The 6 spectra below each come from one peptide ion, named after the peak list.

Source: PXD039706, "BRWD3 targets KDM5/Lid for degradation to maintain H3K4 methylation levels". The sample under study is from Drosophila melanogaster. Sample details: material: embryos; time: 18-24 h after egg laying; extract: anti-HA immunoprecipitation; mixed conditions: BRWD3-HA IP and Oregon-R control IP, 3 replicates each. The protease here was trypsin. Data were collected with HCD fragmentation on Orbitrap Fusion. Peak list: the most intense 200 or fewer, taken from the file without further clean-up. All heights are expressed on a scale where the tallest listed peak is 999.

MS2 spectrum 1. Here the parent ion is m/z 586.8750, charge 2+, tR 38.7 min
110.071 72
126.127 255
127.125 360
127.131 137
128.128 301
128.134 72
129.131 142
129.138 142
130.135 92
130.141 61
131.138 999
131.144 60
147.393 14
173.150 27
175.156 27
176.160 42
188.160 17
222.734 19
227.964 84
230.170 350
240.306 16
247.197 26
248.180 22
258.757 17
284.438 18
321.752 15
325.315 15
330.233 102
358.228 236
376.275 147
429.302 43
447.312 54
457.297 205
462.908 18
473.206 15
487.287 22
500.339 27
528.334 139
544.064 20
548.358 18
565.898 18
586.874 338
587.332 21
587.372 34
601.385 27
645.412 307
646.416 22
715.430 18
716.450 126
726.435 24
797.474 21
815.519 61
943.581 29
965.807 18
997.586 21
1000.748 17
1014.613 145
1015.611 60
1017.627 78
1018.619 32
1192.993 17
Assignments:
reporter ion: 126.127
reporter ion: 127.125
reporter ion: 127.131
reporter ion: 128.128
reporter ion: 128.134
reporter ion: 129.131
reporter ion: 129.138
reporter ion: 130.135
reporter ion: 130.141
reporter ion: 131.138
reporter ion: 131.144
tag ion: 230.170
a1: 330.233
b1: 358.228
y1: 376.275
a2: 429.302
y2: 447.312
b2: 457.297
a3: 500.339
b3: 528.334
y3: 548.358
p++: 586.874
p++ iso1: 587.372
y4: 645.412
y4 iso1: 646.416
y5: 716.450
b5: 726.435
b6: 797.474
y6: 815.519
Likeliest peptide: [TMT6plex]-QVAPTAK[TMT6plex]
Posterior probability: 99%
Runners-up: n/a
Elemental formula: C47[13C]8H95N11[15N]2O14
Theoretical neutral mass: 1171.7331 Da
Precursor mass error: +2.0 ppm
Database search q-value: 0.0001
From protein: Glutaredoxin domain-containing cysteine-rich protein CG12206 (CG12206, Q9W4S1)
Organism: Drosophila melanogaster
Residues whose order the peaks leave open: none

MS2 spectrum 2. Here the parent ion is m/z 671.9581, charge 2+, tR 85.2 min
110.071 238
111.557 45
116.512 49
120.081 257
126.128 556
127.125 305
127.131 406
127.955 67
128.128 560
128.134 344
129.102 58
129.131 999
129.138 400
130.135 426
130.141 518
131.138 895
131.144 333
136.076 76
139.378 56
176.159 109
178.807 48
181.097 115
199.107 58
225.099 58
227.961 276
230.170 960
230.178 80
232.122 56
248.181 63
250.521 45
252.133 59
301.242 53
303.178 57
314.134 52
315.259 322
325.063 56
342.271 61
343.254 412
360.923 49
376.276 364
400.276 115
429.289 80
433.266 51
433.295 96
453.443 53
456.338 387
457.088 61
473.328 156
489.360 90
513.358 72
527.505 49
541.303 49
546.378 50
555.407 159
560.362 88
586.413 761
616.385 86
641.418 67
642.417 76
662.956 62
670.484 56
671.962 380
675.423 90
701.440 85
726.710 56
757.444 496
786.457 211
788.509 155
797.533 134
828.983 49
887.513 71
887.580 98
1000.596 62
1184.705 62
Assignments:
reporter ion: 126.128
reporter ion: 127.125
reporter ion: 127.131
reporter ion: 128.128
reporter ion: 128.134
reporter ion: 129.131
reporter ion: 129.138
reporter ion: 130.135
reporter ion: 130.141
reporter ion: 131.138
reporter ion: 131.144
tag ion: 230.170
a1: 315.259
b1: 343.254
y1: 376.276
y2: 433.295
b2: 456.338
y3: 546.378
b3: 555.407
p-H2O++: 662.956
y4: 675.423
y5: 788.509
b5: 797.533
y6: 887.580
Likeliest peptide: [TMT6plex]-ILVLELGK[TMT6plex]
Posterior probability: 99%
Runners-up: n/a
Elemental formula: C58[13C]8H117N11[15N]2O15
Theoretical neutral mass: 1341.9001 Da
Precursor mass error: +1.1 ppm
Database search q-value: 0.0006
Residues whose order the peaks leave open: none

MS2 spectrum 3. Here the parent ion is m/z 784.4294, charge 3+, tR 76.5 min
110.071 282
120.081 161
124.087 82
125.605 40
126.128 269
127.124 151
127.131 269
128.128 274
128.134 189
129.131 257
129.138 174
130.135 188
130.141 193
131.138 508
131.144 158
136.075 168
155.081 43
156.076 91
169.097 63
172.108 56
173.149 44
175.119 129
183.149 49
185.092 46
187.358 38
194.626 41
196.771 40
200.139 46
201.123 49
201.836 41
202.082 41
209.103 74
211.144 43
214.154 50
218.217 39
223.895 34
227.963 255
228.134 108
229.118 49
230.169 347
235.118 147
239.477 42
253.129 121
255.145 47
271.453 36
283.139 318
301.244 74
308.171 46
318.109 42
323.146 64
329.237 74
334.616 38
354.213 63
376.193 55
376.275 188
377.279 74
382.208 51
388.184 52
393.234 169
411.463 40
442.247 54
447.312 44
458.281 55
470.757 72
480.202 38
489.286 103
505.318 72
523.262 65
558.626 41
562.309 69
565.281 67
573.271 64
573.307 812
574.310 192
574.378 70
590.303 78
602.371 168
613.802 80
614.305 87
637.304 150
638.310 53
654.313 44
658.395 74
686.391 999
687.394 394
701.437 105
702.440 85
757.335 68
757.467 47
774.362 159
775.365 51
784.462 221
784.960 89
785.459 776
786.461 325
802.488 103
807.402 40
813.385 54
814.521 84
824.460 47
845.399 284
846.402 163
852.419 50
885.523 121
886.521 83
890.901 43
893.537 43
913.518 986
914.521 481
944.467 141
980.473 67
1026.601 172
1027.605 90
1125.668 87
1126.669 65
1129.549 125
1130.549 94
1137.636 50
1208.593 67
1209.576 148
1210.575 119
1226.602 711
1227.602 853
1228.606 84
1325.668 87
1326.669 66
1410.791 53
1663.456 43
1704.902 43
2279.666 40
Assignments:
imm H: 110.071
imm F: 120.081
reporter ion: 126.128
reporter ion: 127.124
reporter ion: 127.131
reporter ion: 128.128
reporter ion: 128.134
reporter ion: 129.131
reporter ion: 129.138
reporter ion: 130.135
reporter ion: 130.141
reporter ion: 131.138
reporter ion: 131.144
PG internal: 155.081
y1: 175.119
VQ-CO internal: 200.139
DI-CO internal: 201.123
SN internal: 202.082
AH internal: 209.103
VQ internal: 228.134
DI internal: 229.118
tag ion: 230.169
y4-H2O++: 253.129
PGQ internal: 283.139
a1: 301.244
VAH internal: 308.171
AHN internal: 323.146
b1: 329.237
y3: 376.193
VPGQ internal: 382.208
b2: 458.281
y4: 523.262
y10++: 565.281
b3: 573.307
b3 iso1: 574.310
PGQVAH internal: 590.303
y11++: 613.802
y11++ iso1: 614.305
y5: 637.304
y5 iso1: 638.310
a4: 658.395
b4: 686.391
b4 iso1: 687.394
y6-NH3: 757.335
y6: 774.362
y6 iso1: 775.365
y7: 845.399
y7 iso1: 846.402
a6: 885.523
a6 iso1: 886.521
b6: 913.518
b6 iso1: 914.521
y8: 944.467
b7: 1026.601
b7 iso1: 1027.605
b8: 1125.668
b8 iso1: 1126.669
y10: 1129.549
y10 iso1: 1130.549
y11-H2O: 1208.593
y11-NH3: 1209.576
y11-NH3 iso1: 1210.575
y11: 1226.602
y11 iso1: 1227.602
y11 iso2: 1228.606
y12: 1325.668
y12 iso1: 1326.669
Likeliest peptide: [TMT6plex]-VEDIVQIVPGQVAHNFSNR
Posterior probability: 99%
Runners-up: n/a
Elemental formula: C101[13C]4H168N29[15N]O31
Theoretical neutral mass: 2350.2596 Da
Precursor mass error: +2.9 ppm
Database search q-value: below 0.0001
From protein: Xaa-Pro aminopeptidase ApepP (ApepP, Q9VJG0)
Organism: Drosophila melanogaster
Residues whose order the peaks leave open: V5-Q6, G10-Q11, S17-N18

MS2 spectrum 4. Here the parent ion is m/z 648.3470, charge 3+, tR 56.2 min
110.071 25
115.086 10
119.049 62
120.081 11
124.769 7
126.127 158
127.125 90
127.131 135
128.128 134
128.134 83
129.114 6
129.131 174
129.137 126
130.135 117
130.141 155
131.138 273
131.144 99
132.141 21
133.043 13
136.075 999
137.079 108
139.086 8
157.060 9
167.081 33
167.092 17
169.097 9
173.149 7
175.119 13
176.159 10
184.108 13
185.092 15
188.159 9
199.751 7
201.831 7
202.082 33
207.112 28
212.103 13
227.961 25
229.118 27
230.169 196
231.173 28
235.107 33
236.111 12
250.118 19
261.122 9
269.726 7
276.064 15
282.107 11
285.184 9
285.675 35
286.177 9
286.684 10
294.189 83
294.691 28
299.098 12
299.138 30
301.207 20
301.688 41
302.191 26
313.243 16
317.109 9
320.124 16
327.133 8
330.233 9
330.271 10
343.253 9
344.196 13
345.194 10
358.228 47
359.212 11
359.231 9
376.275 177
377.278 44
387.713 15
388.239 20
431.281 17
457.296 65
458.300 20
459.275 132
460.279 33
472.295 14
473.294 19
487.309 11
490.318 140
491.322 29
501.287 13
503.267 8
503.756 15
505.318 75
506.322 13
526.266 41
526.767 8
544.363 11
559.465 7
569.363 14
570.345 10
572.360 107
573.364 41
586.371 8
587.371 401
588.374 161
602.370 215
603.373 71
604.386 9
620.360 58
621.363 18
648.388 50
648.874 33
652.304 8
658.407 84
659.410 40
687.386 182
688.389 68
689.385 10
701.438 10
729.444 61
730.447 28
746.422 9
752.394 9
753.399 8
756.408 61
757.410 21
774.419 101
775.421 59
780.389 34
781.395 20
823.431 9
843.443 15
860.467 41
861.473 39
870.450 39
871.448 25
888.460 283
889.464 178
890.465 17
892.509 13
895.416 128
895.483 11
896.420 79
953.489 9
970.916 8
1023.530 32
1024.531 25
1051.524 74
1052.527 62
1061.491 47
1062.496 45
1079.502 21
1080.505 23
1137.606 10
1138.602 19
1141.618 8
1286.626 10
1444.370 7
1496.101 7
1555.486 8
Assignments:
reporter ion: 126.127
reporter ion: 127.125
reporter ion: 127.131
reporter ion: 128.128
reporter ion: 128.134
reporter ion: 129.131
reporter ion: 129.137
reporter ion: 130.135
reporter ion: 130.141
reporter ion: 131.138
reporter ion: 131.144
reporter ion iso1: 132.141
imm Y: 136.075
imm Y iso1: 137.079
AP internal: 169.097
PN-CO internal: 184.108
SN internal: 202.082
YA-CO internal: 207.112
PN internal: 212.103
LD internal: 229.118
tag ion: 230.169
tag ion iso1: 231.173
YA internal: 235.107
YA internal iso1: 236.111
y3-NH3++: 285.675
y3-NH3++ iso1: 286.177
y3++: 294.189
y3++ iso1: 294.691
DSN-H2O internal: 299.098
YY-CO internal: 299.138
b1: 301.207
DSN internal: 317.109
YY internal: 327.133
y1: 376.275
y1 iso1: 377.278
b2: 388.239
a3: 431.281
b3: 459.275
b3 iso1: 460.279
y2-NH3: 473.294
y2: 490.318
y2 iso1: 491.322
a4: 544.363
y3-H2O: 569.363
y3-NH3: 570.345
b4: 572.360
b4 iso1: 573.364
y3: 587.371
y3 iso1: 588.374
y4: 658.407
y4 iso1: 659.410
b5: 687.386
b5 iso1: 688.389
y5: 729.444
y5 iso1: 730.447
a6: 746.422
b6-H2O: 756.408
b6-H2O iso1: 757.410
b6: 774.419
b6 iso1: 775.421
a7: 860.467
a7 iso1: 861.473
b7-H2O: 870.450
b7-H2O iso1: 871.448
b7: 888.460
b7 iso1: 889.464
b7 iso2: 890.465
y6: 892.509
a8: 1023.530
a8 iso1: 1024.531
b8: 1051.524
b8 iso1: 1052.527
Likeliest peptide: [TMT6plex]-ASALDSNYYAAPNK[TMT6plex]
Posterior probability: 99%
Runners-up: n/a
Elemental formula: C81[13C]8H137N19[15N]2O27
Theoretical neutral mass: 1942.0202 Da
Precursor mass error: -0.5 ppm
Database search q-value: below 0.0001
From protein: Coatomer subunit alpha (alphaCOP, O77285)
Organism: Drosophila melanogaster
Residues whose order the peaks leave open: none

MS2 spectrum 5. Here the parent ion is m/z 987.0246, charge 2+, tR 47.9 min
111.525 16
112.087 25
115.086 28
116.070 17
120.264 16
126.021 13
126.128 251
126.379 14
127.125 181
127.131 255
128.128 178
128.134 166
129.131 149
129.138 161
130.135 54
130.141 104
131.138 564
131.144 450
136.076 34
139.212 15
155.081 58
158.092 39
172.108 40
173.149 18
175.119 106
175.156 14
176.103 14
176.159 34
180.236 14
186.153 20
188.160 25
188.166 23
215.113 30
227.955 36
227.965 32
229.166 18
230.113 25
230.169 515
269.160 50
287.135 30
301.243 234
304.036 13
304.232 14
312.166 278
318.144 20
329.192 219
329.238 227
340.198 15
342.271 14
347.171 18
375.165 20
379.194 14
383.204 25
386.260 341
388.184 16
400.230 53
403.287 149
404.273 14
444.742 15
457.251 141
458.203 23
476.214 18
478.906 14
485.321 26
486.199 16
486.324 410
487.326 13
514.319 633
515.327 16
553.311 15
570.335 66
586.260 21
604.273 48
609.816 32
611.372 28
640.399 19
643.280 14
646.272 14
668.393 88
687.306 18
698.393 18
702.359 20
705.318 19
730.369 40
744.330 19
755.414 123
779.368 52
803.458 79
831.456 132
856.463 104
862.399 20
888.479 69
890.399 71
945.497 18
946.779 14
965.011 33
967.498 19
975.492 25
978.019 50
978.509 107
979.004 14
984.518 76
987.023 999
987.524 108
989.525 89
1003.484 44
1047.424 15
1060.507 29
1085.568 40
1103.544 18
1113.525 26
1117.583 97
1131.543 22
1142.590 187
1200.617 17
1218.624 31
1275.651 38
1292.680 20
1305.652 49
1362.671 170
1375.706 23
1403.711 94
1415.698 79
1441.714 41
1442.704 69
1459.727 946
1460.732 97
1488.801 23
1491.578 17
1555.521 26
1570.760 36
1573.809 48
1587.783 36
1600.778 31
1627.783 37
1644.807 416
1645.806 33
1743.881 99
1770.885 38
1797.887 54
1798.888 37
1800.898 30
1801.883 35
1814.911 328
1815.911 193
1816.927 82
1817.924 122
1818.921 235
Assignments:
imm R-NH3: 112.087
reporter ion: 126.128
reporter ion: 127.125
reporter ion: 127.131
reporter ion: 128.128
reporter ion: 128.134
reporter ion: 129.131
reporter ion: 129.138
reporter ion: 130.135
reporter ion: 130.141
reporter ion: 131.138
reporter ion: 131.144
imm Y: 136.076
PG internal: 155.081
y1-NH3: 158.092
y1: 175.119
y2-NH3: 215.113
TQ internal: 230.113
tag ion: 230.169
GTQ internal: 287.135
a1: 301.243
y3-NH3: 312.166
PGY internal: 318.144
y3: 329.192
b1: 329.238
PGYG internal: 375.165
y4-NH3: 383.204
b2: 386.260
GTQT internal: 388.184
y4: 400.230
y5: 457.251
PGYGT internal: 476.214
a3: 486.324
a3 iso1: 487.326
b3: 514.319
b3 iso1: 515.327
y6-NH3: 553.311
y6: 570.335
PGYGTQ internal: 604.273
b4: 611.372
a5: 640.399
b5: 668.393
y7: 698.393
y15++: 730.369
y8: 755.414
a6: 803.458
b6: 831.456
y9: 856.463
b7: 888.479
y10-NH3: 967.498
p-H2O++: 978.019
p-NH3++: 978.509
p-NH3++ iso1: 979.004
y10: 984.518
p++: 987.023
p++ iso1: 987.524
b8: 989.525
y11: 1085.568
b9: 1117.583
y12: 1142.590
b10-H2O: 1200.617
b10: 1218.624
b11: 1275.651
y13: 1305.652
y14: 1362.671
a12: 1375.706
b12: 1403.711
y15-H2O: 1441.714
y15-NH3: 1442.704
y15: 1459.727
y15 iso1: 1460.732
y16-NH3: 1570.760
b14: 1573.809
y16: 1587.783
y17-NH3: 1627.783
y17: 1644.807
y17 iso1: 1645.806
Likeliest peptide: [TMT6plex]-VGQPGYGTQTGQIGAPGR
Posterior probability: 99%
Runners-up: n/a
Elemental formula: C82[13C]4H138N25[15N]O27
Theoretical neutral mass: 1972.0329 Da
Precursor mass error: +0.9 ppm
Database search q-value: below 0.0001
From protein: Pericardine (prc, Q9U617)
Organism: Drosophila melanogaster
Residues whose order the peaks leave open: P16-G17

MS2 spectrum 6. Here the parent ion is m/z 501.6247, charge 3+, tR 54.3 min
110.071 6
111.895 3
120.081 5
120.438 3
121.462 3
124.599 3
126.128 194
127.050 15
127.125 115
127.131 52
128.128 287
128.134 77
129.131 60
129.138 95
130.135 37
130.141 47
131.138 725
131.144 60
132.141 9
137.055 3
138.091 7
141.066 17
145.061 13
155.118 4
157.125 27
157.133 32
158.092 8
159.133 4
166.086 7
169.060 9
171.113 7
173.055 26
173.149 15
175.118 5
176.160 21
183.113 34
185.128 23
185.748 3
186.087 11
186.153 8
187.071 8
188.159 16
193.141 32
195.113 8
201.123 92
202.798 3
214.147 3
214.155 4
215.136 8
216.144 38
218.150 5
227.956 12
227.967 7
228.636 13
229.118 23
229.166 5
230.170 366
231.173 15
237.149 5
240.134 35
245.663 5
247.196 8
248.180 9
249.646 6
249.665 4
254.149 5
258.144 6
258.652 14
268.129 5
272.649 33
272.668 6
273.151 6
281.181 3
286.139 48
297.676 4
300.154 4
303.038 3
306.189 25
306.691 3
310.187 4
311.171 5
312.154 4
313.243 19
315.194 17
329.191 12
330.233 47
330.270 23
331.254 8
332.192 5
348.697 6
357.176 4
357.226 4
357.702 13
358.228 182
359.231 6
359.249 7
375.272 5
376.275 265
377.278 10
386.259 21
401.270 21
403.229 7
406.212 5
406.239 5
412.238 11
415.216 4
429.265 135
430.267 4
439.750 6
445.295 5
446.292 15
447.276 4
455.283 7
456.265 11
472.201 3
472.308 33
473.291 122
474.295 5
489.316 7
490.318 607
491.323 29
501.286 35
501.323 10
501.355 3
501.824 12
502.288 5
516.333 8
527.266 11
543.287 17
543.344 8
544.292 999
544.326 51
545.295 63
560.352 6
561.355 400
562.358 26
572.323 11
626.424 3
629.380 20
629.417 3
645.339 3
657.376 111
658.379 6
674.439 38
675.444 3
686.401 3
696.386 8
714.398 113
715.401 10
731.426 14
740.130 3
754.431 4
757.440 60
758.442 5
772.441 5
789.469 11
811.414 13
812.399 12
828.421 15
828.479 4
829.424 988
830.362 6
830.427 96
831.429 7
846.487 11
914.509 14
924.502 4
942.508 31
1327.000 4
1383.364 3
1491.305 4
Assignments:
reporter ion: 126.128
reporter ion: 127.125
reporter ion: 127.131
reporter ion: 128.128
reporter ion: 128.134
reporter ion: 129.131
reporter ion: 129.138
reporter ion: 130.135
reporter ion: 130.141
reporter ion: 131.138
reporter ion: 131.144
reporter ion iso1: 132.141
GD-CO internal: 145.061
LA-CO internal: 157.133
AN-CO internal: 158.092
IG internal: 171.113
GD internal: 173.055
LA internal: 185.128
AN internal: 186.087
AD internal: 187.071
DI-CO internal: 201.123
DI internal: 229.118
tag ion: 230.170
tag ion iso1: 231.173
y2-NH3++: 237.149
y2++: 245.663
y3-NH3++: 272.668
y3++: 281.181
DIG internal: 286.139
ADI internal: 300.154
a1: 330.233
ADIG internal: 357.176
b1: 358.228
b1 iso1: 359.231
y1-NH3: 359.249
y1: 376.275
y1 iso1: 377.278
a2: 401.270
b2-NH3: 412.238
b2: 429.265
b2 iso1: 430.267
y2-H2O: 472.308
y2-NH3: 473.291
y2-NH3 iso1: 474.295
y2: 490.318
y2 iso1: 491.323
b3-NH3: 527.266
y3-H2O: 543.344
b3: 544.292
y3-NH3: 544.326
b3 iso1: 545.295
y3: 561.355
y3 iso1: 562.358
a4: 629.380
b4: 657.376
b4 iso1: 658.379
y4: 674.439
y4 iso1: 675.444
a5: 686.401
b5-H2O: 696.386
b5: 714.398
b5 iso1: 715.401
y5-NH3: 772.441
y5: 789.469
b6-H2O: 811.414
b6-NH3: 812.399
y6-H2O: 828.479
b6: 829.424
b6 iso1: 830.427
b6 iso2: 831.429
y6: 846.487
a7: 914.509
b7-H2O: 924.502
b7: 942.508
Likeliest peptide: [TMT6plex]-QADIGDLANK[TMT6plex]
Posterior probability: 99%
Runners-up: n/a
Elemental formula: C59[13C]8H113N15[15N]2O21
Theoretical neutral mass: 1501.8506 Da
Precursor mass error: +1.1 ppm
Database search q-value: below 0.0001
Residues whose order the peaks leave open: none